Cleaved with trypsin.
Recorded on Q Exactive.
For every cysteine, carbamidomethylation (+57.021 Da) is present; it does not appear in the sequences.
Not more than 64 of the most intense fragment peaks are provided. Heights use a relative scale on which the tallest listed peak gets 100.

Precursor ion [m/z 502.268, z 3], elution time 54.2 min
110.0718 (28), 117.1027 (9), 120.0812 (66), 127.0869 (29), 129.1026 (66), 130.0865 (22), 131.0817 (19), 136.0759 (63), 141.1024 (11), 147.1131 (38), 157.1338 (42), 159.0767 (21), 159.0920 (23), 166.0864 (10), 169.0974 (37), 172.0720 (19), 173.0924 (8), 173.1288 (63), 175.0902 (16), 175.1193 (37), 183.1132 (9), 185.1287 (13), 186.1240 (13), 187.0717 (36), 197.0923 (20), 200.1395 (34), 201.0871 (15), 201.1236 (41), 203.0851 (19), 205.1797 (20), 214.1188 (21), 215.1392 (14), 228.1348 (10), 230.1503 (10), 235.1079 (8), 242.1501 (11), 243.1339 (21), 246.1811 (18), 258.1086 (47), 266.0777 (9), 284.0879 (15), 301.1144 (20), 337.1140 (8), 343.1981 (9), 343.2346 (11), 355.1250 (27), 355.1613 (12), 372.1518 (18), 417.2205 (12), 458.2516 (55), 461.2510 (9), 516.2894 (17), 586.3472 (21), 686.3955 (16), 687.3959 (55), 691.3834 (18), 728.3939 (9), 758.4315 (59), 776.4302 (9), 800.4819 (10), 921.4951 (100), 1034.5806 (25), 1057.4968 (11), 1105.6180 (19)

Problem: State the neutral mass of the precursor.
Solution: In daltons, 1503.782, from (m/z − 1.00728) × 3.

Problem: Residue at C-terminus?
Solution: Residue: arginine (R).

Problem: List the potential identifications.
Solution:
1) VNGEAIYATKPWR | almost certain

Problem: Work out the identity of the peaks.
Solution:
y7: 921.4951
imm Y: 136.0759
y6: 758.4315
y5: 687.3959
y3: 458.2516
internal GEA: 258.1086
y1: 175.1193
y8: 1034.5806
imm W: 159.0920
y4: 586.3472
b2: 214.1188
b2-NH3: 197.0923
internal NGE: 301.1144
y9: 1105.6180
internal NGEA: 372.1518
a2: 186.1240
y7^2: 461.2510

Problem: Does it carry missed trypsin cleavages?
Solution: There are none.